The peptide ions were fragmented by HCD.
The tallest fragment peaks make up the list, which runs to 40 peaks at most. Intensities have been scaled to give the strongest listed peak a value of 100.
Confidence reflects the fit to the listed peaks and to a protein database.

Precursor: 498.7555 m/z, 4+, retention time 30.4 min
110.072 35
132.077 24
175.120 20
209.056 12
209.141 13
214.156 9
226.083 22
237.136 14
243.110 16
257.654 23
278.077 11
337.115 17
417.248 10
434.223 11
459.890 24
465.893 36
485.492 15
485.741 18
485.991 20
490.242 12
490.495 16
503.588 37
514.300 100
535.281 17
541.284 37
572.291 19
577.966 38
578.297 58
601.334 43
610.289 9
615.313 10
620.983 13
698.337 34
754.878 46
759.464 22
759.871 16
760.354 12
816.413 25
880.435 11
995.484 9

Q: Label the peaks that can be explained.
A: y1 +R = 175.120, y3 +LE = 417.248, y4 +P = 514.300, y4^2 = 257.654, y5 +S = 601.334, y7^2 +EH = 434.223, y12^2 = 698.337, y12^3 = 465.893, y13^2 +L = 754.878, y13^3 = 503.588, y14^3 +L = 541.284, b2 +NQ = 243.110, b2-NH3 = 226.083, H immonium = 110.072

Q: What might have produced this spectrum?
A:
1. NQQLLGERGEEHSPLER [99%]

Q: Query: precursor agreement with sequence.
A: That is an error of +5.4 ppm, since the calculated m/z is 498.7528.

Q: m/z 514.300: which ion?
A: The peak at m/z 514.300 belongs to y4, i.e. the last 4 residues (PLER), charge 1+.

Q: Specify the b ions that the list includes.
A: b2.